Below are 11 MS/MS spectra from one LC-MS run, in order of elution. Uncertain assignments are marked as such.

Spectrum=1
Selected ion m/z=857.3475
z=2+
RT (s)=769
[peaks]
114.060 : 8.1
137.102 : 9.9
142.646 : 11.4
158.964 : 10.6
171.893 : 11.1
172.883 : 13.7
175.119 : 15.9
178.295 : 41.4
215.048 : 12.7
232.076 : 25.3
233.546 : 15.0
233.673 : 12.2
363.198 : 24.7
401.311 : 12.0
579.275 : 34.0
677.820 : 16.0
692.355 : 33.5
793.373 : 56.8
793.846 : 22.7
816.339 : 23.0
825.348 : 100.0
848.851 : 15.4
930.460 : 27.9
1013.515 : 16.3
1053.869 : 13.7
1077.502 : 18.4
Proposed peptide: AC(cam)M(ox)EEM(ox)HTLSESTR [0.98]
Chemical formula: C65H108N20O28S3
Matched intensity: 47%
Backbone bonds with an ion: 7 of 13
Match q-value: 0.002
Observed mass: 1712.680 Da
Assignments: 825.348 (parent-CH4SO++); 579.275 (y5); 692.355 (y6); 930.460 (y8); 232.076 (b2); 363.198 (y3); 1077.502 (y9); 175.119 (y1)

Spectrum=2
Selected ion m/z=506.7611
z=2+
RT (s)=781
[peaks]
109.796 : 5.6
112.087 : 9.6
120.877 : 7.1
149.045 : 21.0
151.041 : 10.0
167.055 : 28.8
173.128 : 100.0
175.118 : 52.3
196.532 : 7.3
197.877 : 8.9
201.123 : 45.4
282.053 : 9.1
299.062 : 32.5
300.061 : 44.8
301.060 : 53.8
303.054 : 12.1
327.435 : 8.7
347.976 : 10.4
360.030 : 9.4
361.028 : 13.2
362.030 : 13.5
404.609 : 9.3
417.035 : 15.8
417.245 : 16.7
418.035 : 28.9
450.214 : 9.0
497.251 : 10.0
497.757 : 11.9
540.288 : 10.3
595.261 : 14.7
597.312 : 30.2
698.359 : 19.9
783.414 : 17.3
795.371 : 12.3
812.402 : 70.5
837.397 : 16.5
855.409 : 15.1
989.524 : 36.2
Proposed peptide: SINTGNGPPR [0.99]
Chemical formula: C41H69N15O15
Matched intensity: 43%
Backbone bonds with an ion: 5 of 9
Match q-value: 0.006
Observed mass: 1011.508 Da
Assignments: 173.128 (a2); 812.402 (y8); 175.118 (y1); 201.123 (b2); 597.312 (y6); 698.359 (y7); 795.371 (y8-NH3); 497.757 (parent-H2O++); 540.288 (y5); 112.087 (imm. R-NH3)

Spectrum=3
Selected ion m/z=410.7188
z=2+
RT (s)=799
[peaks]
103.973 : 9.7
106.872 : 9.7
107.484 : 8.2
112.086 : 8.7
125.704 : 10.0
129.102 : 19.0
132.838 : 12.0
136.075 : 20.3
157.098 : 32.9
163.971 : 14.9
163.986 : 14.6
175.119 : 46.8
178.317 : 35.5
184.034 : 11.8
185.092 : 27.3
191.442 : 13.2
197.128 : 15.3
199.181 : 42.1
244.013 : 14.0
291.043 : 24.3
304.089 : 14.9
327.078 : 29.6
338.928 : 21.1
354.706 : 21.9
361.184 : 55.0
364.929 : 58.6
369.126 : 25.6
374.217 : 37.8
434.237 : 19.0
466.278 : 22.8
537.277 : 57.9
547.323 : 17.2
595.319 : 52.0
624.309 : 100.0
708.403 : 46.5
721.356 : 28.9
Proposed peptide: VPSYAAGR [0.90]
Chemical formula: C36H57N11O11
Matched intensity: 37%
Backbone bonds with an ion: 5 of 7
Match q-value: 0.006
Observed mass: 819.423 Da
Assignments: 624.309 (y6); 537.277 (y5); 361.184 (y7++); 175.119 (y1); 374.217 (y4); 721.356 (y7); 136.075 (imm. Y); 197.128 (b2); 112.086 (imm. R-NH3)

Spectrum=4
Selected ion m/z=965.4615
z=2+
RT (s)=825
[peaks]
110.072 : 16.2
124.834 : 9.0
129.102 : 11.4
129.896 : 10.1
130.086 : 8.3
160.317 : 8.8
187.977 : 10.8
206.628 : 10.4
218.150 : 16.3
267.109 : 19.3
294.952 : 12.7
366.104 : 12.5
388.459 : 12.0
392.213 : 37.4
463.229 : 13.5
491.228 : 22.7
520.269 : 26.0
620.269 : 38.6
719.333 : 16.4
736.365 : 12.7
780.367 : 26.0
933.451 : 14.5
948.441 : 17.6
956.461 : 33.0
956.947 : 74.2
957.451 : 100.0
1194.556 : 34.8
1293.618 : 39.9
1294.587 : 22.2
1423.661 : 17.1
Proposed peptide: unknown
Observed mass: 1928.908 Da

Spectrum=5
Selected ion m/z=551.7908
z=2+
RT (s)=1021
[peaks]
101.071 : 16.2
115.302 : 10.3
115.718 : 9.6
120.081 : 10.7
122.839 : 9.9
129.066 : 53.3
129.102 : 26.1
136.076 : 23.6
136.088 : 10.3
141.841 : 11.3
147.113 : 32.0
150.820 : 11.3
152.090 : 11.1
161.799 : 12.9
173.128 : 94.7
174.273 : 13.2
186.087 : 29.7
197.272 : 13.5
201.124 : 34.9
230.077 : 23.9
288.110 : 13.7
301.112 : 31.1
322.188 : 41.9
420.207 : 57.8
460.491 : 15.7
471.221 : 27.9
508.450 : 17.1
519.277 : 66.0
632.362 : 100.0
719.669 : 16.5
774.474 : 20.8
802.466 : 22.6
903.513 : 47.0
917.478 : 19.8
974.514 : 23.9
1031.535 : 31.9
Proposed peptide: AGGDRFIPNR [0.35]
Observed mass: 1101.567 Da
Assignments: 129.066 (b2); 1031.535 (y9); 301.112 (b4); 186.087 (b3); 974.514 (y8); 230.077 (internal-GGD); 802.466 (y6); 101.071 (a2); 120.081 (imm. F)

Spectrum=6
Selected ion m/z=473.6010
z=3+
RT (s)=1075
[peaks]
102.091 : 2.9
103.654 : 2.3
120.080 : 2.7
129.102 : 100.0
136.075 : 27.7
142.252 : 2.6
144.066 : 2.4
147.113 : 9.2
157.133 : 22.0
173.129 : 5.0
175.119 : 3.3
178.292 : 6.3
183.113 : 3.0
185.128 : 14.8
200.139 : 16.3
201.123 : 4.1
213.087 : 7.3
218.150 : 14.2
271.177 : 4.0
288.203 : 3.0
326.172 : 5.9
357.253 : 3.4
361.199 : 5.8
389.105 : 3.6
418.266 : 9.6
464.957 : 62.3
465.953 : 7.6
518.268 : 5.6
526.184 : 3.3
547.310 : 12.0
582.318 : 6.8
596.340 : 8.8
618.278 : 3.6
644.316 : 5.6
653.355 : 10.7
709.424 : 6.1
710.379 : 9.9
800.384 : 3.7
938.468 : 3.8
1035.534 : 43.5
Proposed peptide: LAAKPDIYETVAK [0.99]
Chemical formula: C65H107N15O20
Matched intensity: 70%
Backbone bonds with an ion: 10 of 12
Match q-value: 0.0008
Protein's organism: Xenopus laevis
Observed mass: 1417.781 Da
Assignments: 129.102 (y1-H2O); 1035.534 (y9); 136.075 (imm. Y); 157.133 (a2); 200.139 (y2-H2O); 185.128 (b2); 218.150 (y2); 547.310 (y5); 653.355 (y12++); 418.266 (y4); 147.113 (y1); 596.340 (b6); 213.087 (internal-PD); 582.318 (y10++); 709.424 (b7); 326.172 (internal-PDI); 518.268 (y9++); 201.123 (y2-NH3); 271.177 (internal-AAK); 618.278 (internal-PDIYE)

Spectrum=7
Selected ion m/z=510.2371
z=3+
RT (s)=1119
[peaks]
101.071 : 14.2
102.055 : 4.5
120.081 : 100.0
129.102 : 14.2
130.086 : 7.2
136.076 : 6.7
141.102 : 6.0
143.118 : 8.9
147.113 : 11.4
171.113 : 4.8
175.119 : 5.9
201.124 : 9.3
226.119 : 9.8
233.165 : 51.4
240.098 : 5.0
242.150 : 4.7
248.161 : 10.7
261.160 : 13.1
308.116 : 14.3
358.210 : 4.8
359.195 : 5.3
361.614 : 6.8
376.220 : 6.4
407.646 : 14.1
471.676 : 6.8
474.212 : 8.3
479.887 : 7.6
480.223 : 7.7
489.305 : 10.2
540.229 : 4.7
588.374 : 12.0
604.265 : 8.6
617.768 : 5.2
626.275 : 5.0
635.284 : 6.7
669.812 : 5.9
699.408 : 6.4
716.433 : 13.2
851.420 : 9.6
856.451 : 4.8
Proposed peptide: unidentified
Observed mass: 1527.689 Da

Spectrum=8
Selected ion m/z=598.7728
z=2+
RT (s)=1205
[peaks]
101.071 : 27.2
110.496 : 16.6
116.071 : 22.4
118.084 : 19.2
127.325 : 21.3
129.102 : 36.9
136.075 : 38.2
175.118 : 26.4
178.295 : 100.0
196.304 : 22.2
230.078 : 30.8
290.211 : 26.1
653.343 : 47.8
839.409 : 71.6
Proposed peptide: DNQGESMFLR [0.90]
Chemical formula: C49H77N15O18S
Matched intensity: 40%
Backbone bonds with an ion: 4 of 9
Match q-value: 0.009
Protein's organism: Xenopus laevis
Observed mass: 1195.531 Da
Assignments: 839.409 (y7); 653.343 (y5); 230.078 (b2); 101.071 (imm. Q); 175.118 (y1)

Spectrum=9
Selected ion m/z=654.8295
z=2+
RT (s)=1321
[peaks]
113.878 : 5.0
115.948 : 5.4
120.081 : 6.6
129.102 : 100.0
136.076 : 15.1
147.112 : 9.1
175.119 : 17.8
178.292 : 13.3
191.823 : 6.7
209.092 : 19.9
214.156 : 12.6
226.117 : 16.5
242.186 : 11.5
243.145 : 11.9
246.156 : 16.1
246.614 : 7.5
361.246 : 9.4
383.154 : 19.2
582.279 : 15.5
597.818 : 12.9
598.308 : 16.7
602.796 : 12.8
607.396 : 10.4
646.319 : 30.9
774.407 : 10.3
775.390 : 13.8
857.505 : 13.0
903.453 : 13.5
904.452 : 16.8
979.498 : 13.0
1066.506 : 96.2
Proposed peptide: unknown
Observed mass: 1307.644 Da

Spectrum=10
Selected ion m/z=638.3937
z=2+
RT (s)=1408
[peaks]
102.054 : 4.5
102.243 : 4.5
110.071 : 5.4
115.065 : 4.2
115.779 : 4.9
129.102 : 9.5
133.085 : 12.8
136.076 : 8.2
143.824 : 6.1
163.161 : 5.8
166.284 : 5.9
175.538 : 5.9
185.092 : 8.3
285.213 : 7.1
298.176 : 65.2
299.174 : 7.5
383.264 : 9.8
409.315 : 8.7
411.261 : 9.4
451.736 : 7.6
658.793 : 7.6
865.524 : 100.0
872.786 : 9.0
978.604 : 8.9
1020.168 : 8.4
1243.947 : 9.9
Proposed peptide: unknown
Observed mass: 1274.773 Da

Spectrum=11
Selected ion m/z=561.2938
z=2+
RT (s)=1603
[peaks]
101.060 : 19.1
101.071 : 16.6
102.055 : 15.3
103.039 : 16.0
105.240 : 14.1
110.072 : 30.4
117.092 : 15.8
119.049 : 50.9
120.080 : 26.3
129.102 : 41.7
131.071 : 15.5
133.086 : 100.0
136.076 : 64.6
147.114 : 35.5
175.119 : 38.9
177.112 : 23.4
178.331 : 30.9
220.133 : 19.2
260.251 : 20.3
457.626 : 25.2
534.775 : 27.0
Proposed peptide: unknown
Observed mass: 1120.573 Da

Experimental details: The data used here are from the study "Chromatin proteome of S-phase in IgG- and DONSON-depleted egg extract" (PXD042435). Sample from Xenopus laevis. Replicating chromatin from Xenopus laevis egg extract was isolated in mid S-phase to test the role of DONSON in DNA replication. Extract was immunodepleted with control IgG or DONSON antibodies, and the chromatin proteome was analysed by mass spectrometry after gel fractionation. Sample conditions: material: egg extract replicating chromatin; fraction: band 07. The sample was digested using trypsin. The instrument in this experiment was Orbitrap Fusion Lumos.